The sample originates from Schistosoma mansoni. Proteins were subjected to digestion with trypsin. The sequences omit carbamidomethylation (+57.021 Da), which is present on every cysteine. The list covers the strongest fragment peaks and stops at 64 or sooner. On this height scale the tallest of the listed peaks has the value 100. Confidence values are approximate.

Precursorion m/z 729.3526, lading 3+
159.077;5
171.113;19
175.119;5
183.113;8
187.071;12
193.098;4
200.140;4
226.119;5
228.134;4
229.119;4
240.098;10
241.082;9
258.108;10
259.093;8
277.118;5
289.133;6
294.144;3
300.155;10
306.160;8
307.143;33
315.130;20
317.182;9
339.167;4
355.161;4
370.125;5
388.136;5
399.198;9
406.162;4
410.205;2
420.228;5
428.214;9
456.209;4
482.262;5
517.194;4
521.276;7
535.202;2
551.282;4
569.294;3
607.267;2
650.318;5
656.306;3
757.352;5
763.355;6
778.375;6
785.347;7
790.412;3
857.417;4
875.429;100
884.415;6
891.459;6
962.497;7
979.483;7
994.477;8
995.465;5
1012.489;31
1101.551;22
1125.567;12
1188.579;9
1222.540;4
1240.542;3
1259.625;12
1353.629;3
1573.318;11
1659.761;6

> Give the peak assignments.
159.077 -> int GE-CO, 171.113 -> b2, 187.071 -> int GE, 200.140 -> int QV-CO, 226.119 -> int PQ, 228.134 -> int QV, 229.119 -> int VE, 240.098 -> int EQ-H2O, 241.082 -> int EE-H2O, 258.108 -> int EQ, 259.093 -> int EE, 277.118 -> int EF, 289.133 -> y2-H2O, 300.155 -> b3, 307.143 -> y2, 315.130 -> int GEQ, 355.161 -> int PQE, 370.125 -> int EEE-H2O, 388.136 -> int EEE, 406.162 -> int EEF, 410.205 -> b4-H2O, 420.228 -> y3, 428.214 -> b4, 456.209 -> int PQET, 521.276 -> y4, 535.202 -> int EEEF, 569.294 -> int PQETI, 650.318 -> y5, 757.352 -> y12-NH3^2, 778.375 -> y6, 857.417 -> y7-H2O, 875.429 -> y7, 994.477 -> y8-H2O, 995.465 -> y8-NH3, 1012.489 -> y8, 1125.567 -> y9, 1659.761 -> y13

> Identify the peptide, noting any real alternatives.
LGEQVEEEFIHPQETICK
Confidence: 0.99

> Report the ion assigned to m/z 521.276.
The signal at m/z 521.276 is annotated y4: the last 4 residues (TICK), charge 1+.

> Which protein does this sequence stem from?
Protein CASC3 (A0A5K4F2I5), residues 2196 to 2213; it is shared, with other genes numbering 1.

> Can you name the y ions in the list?
y2, y3, y4, y5, y6, y7, y8, y9 and y13.

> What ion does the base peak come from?
m/z 875.429 is labelled y7, which refers to the last 7 residues (PQETICK), charge 1+.